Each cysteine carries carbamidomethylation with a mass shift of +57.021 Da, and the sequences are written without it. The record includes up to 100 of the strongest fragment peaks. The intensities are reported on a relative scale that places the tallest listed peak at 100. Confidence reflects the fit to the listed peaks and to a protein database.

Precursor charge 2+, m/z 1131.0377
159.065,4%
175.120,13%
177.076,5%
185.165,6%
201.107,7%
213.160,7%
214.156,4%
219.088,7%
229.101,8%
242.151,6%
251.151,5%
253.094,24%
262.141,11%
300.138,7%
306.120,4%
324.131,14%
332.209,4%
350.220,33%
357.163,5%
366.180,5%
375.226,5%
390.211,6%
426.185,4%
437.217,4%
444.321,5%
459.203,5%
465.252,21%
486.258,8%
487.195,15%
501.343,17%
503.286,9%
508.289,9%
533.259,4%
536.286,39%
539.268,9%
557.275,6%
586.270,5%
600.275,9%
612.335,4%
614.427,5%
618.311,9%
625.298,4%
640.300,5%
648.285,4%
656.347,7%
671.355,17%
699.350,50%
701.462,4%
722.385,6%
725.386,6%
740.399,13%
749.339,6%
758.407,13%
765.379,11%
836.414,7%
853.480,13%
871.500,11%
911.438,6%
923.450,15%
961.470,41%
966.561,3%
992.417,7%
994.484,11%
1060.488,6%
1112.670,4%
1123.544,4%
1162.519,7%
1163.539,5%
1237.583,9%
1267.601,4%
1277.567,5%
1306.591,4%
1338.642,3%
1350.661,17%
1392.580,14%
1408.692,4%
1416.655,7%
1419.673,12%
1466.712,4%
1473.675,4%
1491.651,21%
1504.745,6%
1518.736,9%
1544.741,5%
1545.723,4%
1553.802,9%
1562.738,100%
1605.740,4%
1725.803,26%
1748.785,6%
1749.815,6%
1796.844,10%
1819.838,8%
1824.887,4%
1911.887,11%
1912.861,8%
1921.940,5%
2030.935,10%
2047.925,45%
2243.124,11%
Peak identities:
m/z 262.141: y_2
m/z 375.226: y_3
m/z 503.286: y_4
m/z 618.311: y_5
m/z 765.379: y_6
m/z 836.414: y_7
m/z 923.450: y_8
m/z 994.484: y_9
m/z 1123.544: y_10
m/z 1237.583: y_11
m/z 1350.661: y_12
m/z 1562.738: y_14
m/z 1725.803: y_15
m/z 1796.844: y_16
m/z 1911.887: y_17
m/z 213.160: b_2
m/z 350.220: b_3
m/z 465.252: b_4
m/z 536.286: b_5
m/z 699.350: b_6
m/z 911.438: b_8
m/z 1267.601: b_11
m/z 1338.642: b_12
m/z 486.258: y_4-NH3
m/z 1544.741: y_14-H2O
m/z 1545.723: y_14-NH3
m/z 2030.935: y_18-H2O
m/z 332.209: b_3-H2O
m/z 625.298: b_11-H2O++
m/z 185.165: a_2
m/z 508.289: a_5
m/z 671.355: a_6
m/z 214.156: int QI-CO
m/z 242.151: int QI
m/z 251.151: int LH
m/z 253.094: int HD
m/z 324.131: int HDA
m/z 366.180: int LHD
m/z 437.217: int LHDA
m/z 487.195: int HDAY
m/z 640.300: int PDLNEA
Likeliest peptide: VLHDAYPDLNEASAFDQIDK [confident]
Chemical formula: C100H149N25O35; Precursor mass error: -1.7 ppm; Protein match: Elongation factor Tu (tuf2, A0ABY3Z539); Location: 35-54; Order not shown by the fragments: V1-L2, P7-D8, D19-K20

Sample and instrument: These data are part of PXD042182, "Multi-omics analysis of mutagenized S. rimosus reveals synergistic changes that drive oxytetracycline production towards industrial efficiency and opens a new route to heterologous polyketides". Sample source (organism): Streptomyces rimosus subsp. rimosus. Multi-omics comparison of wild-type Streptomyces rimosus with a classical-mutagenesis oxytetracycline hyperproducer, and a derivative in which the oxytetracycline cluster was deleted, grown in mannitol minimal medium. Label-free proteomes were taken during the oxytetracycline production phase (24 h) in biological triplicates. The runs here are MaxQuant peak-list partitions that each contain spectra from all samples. Sample details: material: cells. Digestion protease: trypsin. Mass spectrometer: Q Exactive HF. Charge deconvolution was applied to those fragments whose charge was readable.